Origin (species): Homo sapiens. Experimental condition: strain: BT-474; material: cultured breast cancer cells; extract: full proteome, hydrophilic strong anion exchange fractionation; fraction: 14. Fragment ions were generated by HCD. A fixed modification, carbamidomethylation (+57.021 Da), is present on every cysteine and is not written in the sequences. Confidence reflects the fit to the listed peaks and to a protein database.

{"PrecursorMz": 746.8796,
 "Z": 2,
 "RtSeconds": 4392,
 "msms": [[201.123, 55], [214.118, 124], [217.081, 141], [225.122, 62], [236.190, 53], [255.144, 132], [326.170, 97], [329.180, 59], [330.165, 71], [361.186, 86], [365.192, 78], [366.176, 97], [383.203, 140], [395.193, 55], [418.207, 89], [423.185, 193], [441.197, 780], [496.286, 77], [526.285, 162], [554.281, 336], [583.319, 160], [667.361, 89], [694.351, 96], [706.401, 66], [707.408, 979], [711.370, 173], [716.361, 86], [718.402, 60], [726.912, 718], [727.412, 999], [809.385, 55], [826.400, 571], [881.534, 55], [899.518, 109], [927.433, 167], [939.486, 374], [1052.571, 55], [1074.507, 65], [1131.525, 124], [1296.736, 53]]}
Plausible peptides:
1. [Gln->pyro-Glu]-QITDLLDQSIQVH (confident, 99%)
Modifications: cyclisation to pyroglutamate on the N-terminus | Backbone bonds with an ion: 10 of 12 | Species: Homo sapiens | Measured neutral mass: 1491.745 Da
Identified fragments:
255.144: y2
383.203: y3
496.286: y4
583.319: y5
711.370: y6
826.400: y7
939.486: y8
1052.571: y9
225.122: b2
326.170: b3
441.197: b4
554.281: b5
667.361: b6
365.192: y3-H2O
366.176: y3-NH3
694.351: y6-NH3
423.185: b4-H2O
526.285: a5
201.123: internal SI
217.081: internal TD
329.180: internal QSI
330.165: internal ITD